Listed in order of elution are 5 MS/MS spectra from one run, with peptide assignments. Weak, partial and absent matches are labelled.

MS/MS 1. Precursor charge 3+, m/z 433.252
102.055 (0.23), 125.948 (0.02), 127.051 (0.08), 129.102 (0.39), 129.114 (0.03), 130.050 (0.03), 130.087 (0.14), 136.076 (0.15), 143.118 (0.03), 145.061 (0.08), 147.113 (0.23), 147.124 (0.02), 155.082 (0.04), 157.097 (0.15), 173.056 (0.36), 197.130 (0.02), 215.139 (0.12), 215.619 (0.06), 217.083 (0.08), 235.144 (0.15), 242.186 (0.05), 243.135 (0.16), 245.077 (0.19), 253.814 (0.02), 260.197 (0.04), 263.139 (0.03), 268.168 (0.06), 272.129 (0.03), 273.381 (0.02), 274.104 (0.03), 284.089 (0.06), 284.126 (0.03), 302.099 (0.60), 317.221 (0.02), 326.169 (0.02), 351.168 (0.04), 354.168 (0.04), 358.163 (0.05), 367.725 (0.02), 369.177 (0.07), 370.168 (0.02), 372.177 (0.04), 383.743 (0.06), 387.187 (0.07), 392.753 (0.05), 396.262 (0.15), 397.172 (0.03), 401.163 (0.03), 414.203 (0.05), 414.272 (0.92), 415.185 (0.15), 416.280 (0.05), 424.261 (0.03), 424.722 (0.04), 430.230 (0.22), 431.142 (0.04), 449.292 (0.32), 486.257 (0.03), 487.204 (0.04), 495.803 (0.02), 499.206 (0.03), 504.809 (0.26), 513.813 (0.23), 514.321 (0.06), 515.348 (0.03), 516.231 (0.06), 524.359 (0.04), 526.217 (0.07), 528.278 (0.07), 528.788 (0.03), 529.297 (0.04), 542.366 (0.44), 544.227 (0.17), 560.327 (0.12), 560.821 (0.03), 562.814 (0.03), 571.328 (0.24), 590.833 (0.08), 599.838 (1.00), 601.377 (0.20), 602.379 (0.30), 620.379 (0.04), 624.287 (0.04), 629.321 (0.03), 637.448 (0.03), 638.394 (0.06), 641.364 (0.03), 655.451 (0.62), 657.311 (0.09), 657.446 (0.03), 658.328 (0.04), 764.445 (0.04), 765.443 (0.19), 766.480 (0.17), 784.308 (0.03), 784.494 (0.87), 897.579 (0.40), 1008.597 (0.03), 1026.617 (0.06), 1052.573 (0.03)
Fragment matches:
147.11 → y1 +K
260.20 → y2 +I
317.22 → y3 +G
414.27 → y4 +P
542.37 → y5 +K
655.45 → y6 +I
784.49 → y7 +E
392.75 → y7²⁺
897.58 → y8 +L
449.29 → y8²⁺
1026.62 → y9 +E
513.81 → y9²⁺
571.33 → y10²⁺ +D
599.84 → y11²⁺ +G
157.10 → b2 +VG
130.09 → y1-NH3
242.19 → y2-H2O
396.26 → y4-H2O
766.48 → y7-H2O
383.74 → y7-H2O²⁺
504.81 → y9-H2O²⁺
562.81 → y10-NH3²⁺
590.83 → y11-H2O²⁺
129.10 → a2
145.06 → internal-GD-CO
155.08 → internal-PG
173.06 → internal-GD
215.14 → internal-EL-CO
217.08 → internal-DE-CO
243.14 → internal-EL
245.08 → internal-DE
268.17 → internal-PGI
284.09 → internal-GDE-H2O
302.10 → internal-GDE
354.17 → internal-ELE-H2O
358.16 → internal-DEL
372.18 → internal-ELE
415.19 → internal-GDEL
487.20 → internal-DELE
102.06 → imm E
Call: VGDELEIKPGIK (confidence 99%)

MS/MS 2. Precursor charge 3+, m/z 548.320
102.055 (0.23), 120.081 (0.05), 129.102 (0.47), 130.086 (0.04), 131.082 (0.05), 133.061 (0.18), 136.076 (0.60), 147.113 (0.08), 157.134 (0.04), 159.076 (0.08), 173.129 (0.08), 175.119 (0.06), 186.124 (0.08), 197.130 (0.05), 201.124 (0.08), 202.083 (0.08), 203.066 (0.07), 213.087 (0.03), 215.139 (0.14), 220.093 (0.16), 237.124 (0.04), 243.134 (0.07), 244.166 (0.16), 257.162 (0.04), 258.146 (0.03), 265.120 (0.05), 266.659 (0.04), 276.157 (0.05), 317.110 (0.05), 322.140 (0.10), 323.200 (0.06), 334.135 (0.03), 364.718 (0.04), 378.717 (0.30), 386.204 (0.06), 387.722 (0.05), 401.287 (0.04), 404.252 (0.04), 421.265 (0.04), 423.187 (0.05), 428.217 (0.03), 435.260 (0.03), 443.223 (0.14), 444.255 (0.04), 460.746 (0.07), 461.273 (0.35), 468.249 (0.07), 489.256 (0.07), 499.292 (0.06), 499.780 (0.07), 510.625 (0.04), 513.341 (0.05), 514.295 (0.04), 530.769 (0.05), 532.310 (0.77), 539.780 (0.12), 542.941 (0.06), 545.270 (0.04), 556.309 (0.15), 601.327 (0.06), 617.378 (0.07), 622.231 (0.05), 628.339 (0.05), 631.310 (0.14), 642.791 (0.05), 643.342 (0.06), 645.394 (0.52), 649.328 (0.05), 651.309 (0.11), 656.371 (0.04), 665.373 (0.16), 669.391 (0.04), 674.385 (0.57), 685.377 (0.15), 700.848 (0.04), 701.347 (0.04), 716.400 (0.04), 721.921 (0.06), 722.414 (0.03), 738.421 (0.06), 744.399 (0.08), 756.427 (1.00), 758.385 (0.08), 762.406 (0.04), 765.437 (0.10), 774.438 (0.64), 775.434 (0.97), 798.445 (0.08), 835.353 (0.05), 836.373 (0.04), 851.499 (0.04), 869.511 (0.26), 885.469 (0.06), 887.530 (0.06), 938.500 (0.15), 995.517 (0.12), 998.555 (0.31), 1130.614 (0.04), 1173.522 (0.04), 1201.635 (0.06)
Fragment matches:
147.11 → y1 +K
276.16 → y2 +E
404.25 → y3 +K
461.27 → y4 +G
532.31 → y5 +A
266.66 → y5²⁺
645.39 → y6 +I
323.20 → y6²⁺
774.44 → y7 +E
387.72 → y7²⁺
887.53 → y8 +I
1130.61 → y11 +GDA
1201.64 → y12 +A
601.33 → y12²⁺
665.37 → y13²⁺ +K
721.92 → y14²⁺ +L
765.44 → y15²⁺ +S
510.63 → y15³⁺
201.12 → b2 +LS
513.34 → b5 +LKA
756.43 → b8 +GDA
378.72 → b8²⁺
869.51 → b9 +I
435.26 → b9²⁺
998.56 → b10 +E
499.78 → b10²⁺
129.10 → y1-H2O
130.09 → y1-NH3
258.15 → y2-H2O
514.30 → y5-H2O
656.37 → y13-H2O²⁺
738.42 → b8-H2O
851.50 → b9-H2O
173.13 → a2
186.12 → internal-GK
215.14 → internal-IE-CO
243.13 → internal-IE
257.16 → internal-KAG
386.20 → internal-AGKE
102.06 → imm E
Call: LSLKAGDAIEIAGKEK (confidence 50%); LSIKAGDAIEIAGKEK (confidence 50%)
These differ only by I and L, which have the same mass.

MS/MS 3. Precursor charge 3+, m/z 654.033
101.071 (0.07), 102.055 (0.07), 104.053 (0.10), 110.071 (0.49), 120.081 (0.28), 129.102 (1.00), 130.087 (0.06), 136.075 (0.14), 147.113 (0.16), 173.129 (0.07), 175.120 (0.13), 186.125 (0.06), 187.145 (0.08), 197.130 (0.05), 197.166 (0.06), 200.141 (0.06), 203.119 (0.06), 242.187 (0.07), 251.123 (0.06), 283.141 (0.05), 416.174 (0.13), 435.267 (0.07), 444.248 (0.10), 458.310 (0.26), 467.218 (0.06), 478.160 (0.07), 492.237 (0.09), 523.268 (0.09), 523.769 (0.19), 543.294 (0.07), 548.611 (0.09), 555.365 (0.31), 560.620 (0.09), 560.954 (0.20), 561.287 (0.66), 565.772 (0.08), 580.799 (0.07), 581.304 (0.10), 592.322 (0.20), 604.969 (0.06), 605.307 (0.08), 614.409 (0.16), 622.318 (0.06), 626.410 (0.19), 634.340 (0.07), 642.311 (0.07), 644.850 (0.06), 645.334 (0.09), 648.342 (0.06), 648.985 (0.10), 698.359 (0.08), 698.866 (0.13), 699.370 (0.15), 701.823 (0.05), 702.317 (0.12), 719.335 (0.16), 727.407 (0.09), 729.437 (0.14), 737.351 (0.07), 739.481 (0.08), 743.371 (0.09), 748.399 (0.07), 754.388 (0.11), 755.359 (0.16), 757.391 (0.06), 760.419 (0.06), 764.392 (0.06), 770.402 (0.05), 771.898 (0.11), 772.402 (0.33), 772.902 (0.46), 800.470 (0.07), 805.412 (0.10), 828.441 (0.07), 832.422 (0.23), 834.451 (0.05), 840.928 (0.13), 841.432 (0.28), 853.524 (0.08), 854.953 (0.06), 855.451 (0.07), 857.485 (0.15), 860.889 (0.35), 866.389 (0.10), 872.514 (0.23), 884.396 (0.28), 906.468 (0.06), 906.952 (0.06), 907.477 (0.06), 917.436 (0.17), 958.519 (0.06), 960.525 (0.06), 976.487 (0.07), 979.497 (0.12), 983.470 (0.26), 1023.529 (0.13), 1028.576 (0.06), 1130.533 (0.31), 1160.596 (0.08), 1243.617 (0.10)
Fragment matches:
175.12 → y1 +R
458.31 → y4 +LVA
555.37 → y5 +P
626.41 → y6 +A
739.48 → y7 +L
853.52 → y8 +N
186.13 → b2 +GK
754.39 → b7
737.35 → b7-NH3
743.37 → b15-NH3²⁺
101.07 → imm Q
104.05 → imm M
Call: GKM[Oxidation]PQPVPANANLAPLVAR (confidence 90%)

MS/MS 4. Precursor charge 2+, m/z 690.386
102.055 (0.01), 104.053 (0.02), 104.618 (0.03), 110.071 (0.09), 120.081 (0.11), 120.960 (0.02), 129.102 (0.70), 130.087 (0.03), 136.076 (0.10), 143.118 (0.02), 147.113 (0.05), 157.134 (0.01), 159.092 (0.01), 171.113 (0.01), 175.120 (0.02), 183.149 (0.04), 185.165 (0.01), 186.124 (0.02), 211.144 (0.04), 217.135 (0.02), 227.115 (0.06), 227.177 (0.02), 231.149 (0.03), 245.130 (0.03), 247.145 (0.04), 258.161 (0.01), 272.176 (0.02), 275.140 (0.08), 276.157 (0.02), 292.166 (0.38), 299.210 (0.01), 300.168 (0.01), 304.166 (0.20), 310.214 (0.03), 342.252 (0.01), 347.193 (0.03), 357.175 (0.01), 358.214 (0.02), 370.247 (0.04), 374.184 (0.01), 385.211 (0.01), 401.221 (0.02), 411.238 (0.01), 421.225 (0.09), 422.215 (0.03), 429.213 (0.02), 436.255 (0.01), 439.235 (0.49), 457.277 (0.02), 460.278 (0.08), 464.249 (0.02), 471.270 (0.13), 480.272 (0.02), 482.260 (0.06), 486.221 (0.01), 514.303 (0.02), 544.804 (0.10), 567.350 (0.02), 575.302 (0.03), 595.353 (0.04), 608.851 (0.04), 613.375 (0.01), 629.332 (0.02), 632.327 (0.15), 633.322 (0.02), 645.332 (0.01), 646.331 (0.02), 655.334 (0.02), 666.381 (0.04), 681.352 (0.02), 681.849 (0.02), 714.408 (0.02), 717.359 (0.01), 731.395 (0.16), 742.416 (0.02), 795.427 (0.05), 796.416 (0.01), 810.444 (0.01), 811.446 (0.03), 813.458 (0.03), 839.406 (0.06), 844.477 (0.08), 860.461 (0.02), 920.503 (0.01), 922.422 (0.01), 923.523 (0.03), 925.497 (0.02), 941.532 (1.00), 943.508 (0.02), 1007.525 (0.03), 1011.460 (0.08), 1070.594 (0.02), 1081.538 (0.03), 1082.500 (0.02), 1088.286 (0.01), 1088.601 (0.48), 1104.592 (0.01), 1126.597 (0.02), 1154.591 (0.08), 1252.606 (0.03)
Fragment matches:
147.11 → y1 +K
276.16 → y2 +E
347.19 → y3 +A
460.28 → y4 +I
575.30 → y5 +D
632.33 → y6 +G
731.40 → y7 +V
844.48 → y8 +I
941.53 → y9 +P
471.27 → y9²⁺
1088.60 → y10 +F
544.80 → y10²⁺
608.85 → y11²⁺ +K
292.17 → b2 +YK
439.24 → b3 +F
129.10 → y1-H2O
130.09 → y1-NH3
923.52 → y9-H2O
1070.59 → y10-H2O
275.14 → b2-NH3
421.23 → b3-H2O
411.24 → a3
183.15 → internal-PI-CO
211.14 → internal-PI
217.14 → internal-FP-CO
245.13 → internal-FP
310.21 → internal-PIV
357.18 → internal-GDIA
358.21 → internal-FPI
385.21 → internal-IVGD
482.26 → internal-PIVGD
102.06 → imm E
120.08 → imm F
136.08 → imm Y
Call: YKFPIVGDIAEK (confidence 99%)

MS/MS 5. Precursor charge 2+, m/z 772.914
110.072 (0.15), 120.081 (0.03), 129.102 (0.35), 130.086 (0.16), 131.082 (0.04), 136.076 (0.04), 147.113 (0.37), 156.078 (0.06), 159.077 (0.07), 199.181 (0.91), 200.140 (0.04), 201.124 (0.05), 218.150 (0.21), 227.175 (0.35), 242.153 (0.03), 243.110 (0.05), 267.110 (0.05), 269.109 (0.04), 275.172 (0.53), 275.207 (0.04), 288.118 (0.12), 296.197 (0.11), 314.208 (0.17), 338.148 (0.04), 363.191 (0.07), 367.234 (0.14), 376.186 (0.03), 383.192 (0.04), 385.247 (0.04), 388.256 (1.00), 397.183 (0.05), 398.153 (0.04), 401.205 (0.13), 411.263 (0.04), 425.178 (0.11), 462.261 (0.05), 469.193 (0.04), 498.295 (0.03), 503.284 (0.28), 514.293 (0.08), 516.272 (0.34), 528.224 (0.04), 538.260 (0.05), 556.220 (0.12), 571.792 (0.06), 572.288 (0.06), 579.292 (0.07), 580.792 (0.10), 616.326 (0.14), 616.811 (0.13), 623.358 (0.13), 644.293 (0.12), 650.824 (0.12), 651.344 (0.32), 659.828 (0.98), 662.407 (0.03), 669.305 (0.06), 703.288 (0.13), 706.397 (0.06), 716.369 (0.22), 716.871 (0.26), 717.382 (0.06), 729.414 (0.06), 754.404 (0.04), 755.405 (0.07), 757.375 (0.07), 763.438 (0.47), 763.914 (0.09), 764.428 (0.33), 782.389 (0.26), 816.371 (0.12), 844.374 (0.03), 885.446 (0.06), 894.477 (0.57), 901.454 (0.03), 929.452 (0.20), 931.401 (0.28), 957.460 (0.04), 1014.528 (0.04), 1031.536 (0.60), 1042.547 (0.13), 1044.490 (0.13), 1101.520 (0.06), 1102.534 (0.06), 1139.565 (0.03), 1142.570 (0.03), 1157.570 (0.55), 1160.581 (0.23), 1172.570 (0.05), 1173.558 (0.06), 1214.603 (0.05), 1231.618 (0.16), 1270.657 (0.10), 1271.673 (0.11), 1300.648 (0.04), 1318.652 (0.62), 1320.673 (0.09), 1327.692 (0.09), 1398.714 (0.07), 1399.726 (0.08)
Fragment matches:
147.11 → y1 +K
218.15 → y2 +A
275.17 → y3 +G
388.26 → y4 +I
503.28 → y5 +D
763.44 → y7 +FI
894.48 → y8 +M
1031.54 → y9 +H
516.27 → y9²⁺
1160.58 → y10 +E
580.79 → y10²⁺
1231.62 → y11 +A
1318.65 → y12 +S
659.83 → y12²⁺
716.37 → y13²⁺ +I
227.18 → b2 +LI
314.21 → b3 +S
385.25 → b4 +A
514.29 → b5 +E
651.34 → b6 +H
782.39 → b7 +M
929.45 → b8 +F
1042.55 → b9 +I
1157.57 → b10 +D
579.29 → b10²⁺
1270.66 → b11 +I
1398.71 → b13 +GA
129.10 → y1-H2O
130.09 → y1-NH3
200.14 → y2-H2O
201.12 → y2-NH3
1142.57 → y10-H2O
571.79 → y10-H2O²⁺
572.29 → y10-NH3²⁺
1214.60 → y11-NH3
1300.65 → y12-H2O
650.82 → y12-H2O²⁺
296.20 → b3-H2O
367.23 → b4-H2O
1139.57 → b10-H2O
199.18 → a2
763.91 → prec-H2O²⁺
131.08 → internal-SA-CO
159.08 → internal-SA
242.15 → internal-IGA
267.11 → internal-EH
269.11 → internal-HM
288.12 → internal-SAE
338.15 → internal-AEH
376.19 → internal-FID
398.15 → internal-EHM
401.21 → internal-ISAE
425.18 → internal-SAEH
110.07 → imm H
120.08 → imm F
716.87 → y13²⁺ iso1
1399.73 → b13 iso1
Call: LISAEHMFIDIGAK (confidence 99%)

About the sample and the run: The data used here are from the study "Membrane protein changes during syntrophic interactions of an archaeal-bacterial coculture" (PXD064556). The study's record names Nitratidesulfovibrio vulgaris str. Hildenborough and Methanococcus maripaludis S2. The study examines how membrane proteins change when the methanogenic archaeon Methanococcus maripaludis grows in syntrophic coculture with the bacterium Desulfovibrio vulgaris. Monocultures of each partner and cocultures were grown anaerobically in CCMA medium to stationary phase, in 5 biological replicates each, and analysed by label-free proteomics. Experimental condition: treatment: monoculture; material: whole cells; medium: CCMA medium, anaerobic, 37 °C; time: stationary phase. The protease here was trypsin. Fragmentation: HCD; instrument: Orbitrap Exploris 480.